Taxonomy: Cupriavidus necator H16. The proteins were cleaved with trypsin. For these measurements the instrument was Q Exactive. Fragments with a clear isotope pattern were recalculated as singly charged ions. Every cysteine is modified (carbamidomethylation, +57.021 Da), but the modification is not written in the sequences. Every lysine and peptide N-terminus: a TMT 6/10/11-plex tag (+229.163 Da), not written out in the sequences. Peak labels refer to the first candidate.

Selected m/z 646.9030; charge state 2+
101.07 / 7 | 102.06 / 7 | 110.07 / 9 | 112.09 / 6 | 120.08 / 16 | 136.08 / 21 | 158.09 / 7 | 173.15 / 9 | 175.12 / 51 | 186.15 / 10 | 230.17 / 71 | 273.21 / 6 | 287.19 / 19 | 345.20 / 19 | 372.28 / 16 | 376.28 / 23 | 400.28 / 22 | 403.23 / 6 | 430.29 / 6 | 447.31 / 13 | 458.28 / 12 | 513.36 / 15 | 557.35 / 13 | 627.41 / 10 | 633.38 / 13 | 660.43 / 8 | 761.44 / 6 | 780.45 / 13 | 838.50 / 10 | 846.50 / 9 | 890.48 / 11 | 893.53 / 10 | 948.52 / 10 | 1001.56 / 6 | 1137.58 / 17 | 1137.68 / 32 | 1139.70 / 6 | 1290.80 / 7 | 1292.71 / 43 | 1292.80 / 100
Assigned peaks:
102.06 → immonium E
120.08 → immonium F
230.17 → whole tag
287.19 → b1
372.28 → a2
376.28 → y1
400.28 → b2
430.29 → y2-17
447.31 → y2
513.36 → b3
633.38 → y4
660.43 → b4
780.45 → y5
846.50 → b6
893.53 → y6
1292.80 → prec
Call: GILFGEAK
Probability correct: 99%
Also possible: -
PTMs: only the fixed ones | Intensity explained: 52% | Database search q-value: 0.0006 | Protein: Dihydrolipoyl dehydrogenase (pdhL, Q0KBV8) | Protein positions: 187-194 | Measured neutral mass: 1291.791 Da | Peptide ends: one end was not made by the enzyme | Order not fixed by the main ion series: G5-E6